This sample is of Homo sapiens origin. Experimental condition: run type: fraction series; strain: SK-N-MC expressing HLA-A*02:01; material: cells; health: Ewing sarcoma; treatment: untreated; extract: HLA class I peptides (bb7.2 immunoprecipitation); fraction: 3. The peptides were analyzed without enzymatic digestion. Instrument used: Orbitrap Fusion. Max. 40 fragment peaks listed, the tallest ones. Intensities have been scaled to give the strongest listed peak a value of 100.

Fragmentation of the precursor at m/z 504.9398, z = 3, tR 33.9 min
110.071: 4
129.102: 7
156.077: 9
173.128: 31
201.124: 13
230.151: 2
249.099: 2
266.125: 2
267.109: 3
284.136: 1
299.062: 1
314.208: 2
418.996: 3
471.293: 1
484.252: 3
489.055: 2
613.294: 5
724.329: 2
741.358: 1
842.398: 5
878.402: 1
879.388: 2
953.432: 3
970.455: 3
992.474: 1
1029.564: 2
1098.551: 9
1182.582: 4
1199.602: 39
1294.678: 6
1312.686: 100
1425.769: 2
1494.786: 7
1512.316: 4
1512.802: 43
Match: SLITKQTQESIQH
Assignment confidence: 0.99
Mods: none
Molecular formula: C64H109N19O23
Calculated mass: 1511.7944 Da
Precursor mass error: +2.1 ppm
Explained intensity: 91%
Bonds covered: 11 of 12
Peak assignments:
156.077 y1 +H
284.136 y2 +Q
484.252 y4 +SI
613.294 y5 +E
741.358 y6 +Q
842.398 y7 +T
970.455 y8 +Q
1098.551 y9 +K
1199.602 y10 +T
1312.686 y11 +I
1425.769 y12 +L
201.124 b2 +SL
314.208 b3 +I
1029.564 b9
266.125 y2-H2O
267.109 y2-NH3
724.329 y6-NH3
953.432 y8-NH3
1182.582 y10-NH3
1294.678 y11-H2O
173.128 a2
1512.802 p
230.151 internal TK
471.293 internal ITKQ
110.071 imm(H)